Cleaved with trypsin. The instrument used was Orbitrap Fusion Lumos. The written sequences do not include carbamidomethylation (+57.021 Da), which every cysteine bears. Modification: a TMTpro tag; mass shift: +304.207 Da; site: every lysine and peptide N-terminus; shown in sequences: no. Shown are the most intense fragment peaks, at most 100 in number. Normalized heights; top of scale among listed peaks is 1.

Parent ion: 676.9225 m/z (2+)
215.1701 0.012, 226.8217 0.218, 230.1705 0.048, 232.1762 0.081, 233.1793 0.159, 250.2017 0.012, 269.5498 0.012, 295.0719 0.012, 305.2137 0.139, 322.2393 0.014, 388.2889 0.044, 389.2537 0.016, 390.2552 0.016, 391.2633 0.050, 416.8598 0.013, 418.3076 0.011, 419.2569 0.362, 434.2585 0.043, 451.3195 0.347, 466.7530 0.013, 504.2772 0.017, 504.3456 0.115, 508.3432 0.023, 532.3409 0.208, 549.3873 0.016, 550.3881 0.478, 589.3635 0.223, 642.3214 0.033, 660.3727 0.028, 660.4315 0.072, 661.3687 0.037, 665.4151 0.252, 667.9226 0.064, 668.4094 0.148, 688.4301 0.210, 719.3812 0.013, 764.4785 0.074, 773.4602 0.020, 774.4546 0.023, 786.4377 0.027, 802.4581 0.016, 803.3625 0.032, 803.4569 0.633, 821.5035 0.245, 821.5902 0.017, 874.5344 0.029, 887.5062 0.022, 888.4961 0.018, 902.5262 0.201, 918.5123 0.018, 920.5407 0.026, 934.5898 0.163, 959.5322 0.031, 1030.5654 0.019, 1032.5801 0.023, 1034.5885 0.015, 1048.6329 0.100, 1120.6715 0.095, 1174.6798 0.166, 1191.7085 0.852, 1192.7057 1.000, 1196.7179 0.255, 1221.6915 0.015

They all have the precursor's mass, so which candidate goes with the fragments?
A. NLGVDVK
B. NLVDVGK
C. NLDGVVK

Candidate A.

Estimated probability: 99%
Annotation: 305.2137 whole tag, 391.2633 a1, 419.2569 b1, 451.3195 y1, 504.3456 a2, 532.3409 b2, 550.3881 y2, 589.3635 b3, 660.4315 a4, 665.4151 y3, 667.9226 p-H2O^2, 668.4094 p-NH3^2, 688.4301 b4, 764.4785 y4, 786.4377 b5-NH3, 803.4569 b5, 821.5035 y5, 874.5344 a6, 902.5262 b6, 934.5898 y6